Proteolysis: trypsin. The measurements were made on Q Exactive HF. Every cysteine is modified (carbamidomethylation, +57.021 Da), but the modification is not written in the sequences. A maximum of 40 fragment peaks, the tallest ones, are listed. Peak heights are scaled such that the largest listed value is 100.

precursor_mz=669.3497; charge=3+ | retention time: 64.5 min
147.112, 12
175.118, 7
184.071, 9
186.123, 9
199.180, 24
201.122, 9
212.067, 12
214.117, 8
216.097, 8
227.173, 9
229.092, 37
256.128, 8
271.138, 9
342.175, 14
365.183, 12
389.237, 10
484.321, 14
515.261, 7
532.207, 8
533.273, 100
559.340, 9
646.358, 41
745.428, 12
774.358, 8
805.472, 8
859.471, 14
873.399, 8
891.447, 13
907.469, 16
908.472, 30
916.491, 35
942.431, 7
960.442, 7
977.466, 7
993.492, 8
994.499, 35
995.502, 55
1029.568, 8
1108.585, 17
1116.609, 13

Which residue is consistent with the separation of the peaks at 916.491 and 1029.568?
That is a gap of 113.077, so it matches leucine or isoleucine (L/I) (residue mass 113.084).

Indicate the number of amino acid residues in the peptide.
The peptide is 19 residues long.

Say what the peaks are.
y1 at 147.112, y3 at 365.183, y5 at 533.273, y6 at 646.358, y7 at 745.428, y8 at 859.471, y9 at 916.491, y10 at 1029.568, y11 at 1116.609, b2 at 216.097, b9 at 977.466, y5-H2O at 515.261, b5-NH3 at 532.207, b8-NH3 at 873.399, b9-NH3 at 960.442, int. NV-CO at 186.123, int. SL at 201.122, int. NV at 214.117, int. PAS at 256.128, int. GNV at 271.138

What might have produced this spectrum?
1. QSEGFKNVSLGNVIPASMK (prob. 0.99)